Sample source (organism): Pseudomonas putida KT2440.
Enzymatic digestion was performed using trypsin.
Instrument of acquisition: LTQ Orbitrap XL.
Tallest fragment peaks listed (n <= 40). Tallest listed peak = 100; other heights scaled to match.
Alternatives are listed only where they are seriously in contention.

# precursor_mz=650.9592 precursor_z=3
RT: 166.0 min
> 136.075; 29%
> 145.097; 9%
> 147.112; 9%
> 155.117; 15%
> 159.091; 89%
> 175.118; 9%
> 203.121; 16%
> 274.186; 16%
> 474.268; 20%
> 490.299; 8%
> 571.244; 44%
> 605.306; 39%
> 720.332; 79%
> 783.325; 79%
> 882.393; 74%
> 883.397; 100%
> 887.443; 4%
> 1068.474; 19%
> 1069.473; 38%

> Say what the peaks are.
175.118 y1 +R, 274.186 y2 +V, 474.268 y4 +AE, 605.306 y5 +M, 720.332 y6 +D, 883.397 y7 +Y, 1069.473 y8 +W, 571.244 b5, 783.325 b7 +PD, 882.393 b8 +V, 1068.474 b9 +W, 136.075 immonium Y, 159.091 immonium W

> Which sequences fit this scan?
SRPDDPDVWYDMAEVR
Confidence: very high

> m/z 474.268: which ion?
m/z: 474.268 | Ion: y4 | Description: the last 4 residues (AEVR), charge 1+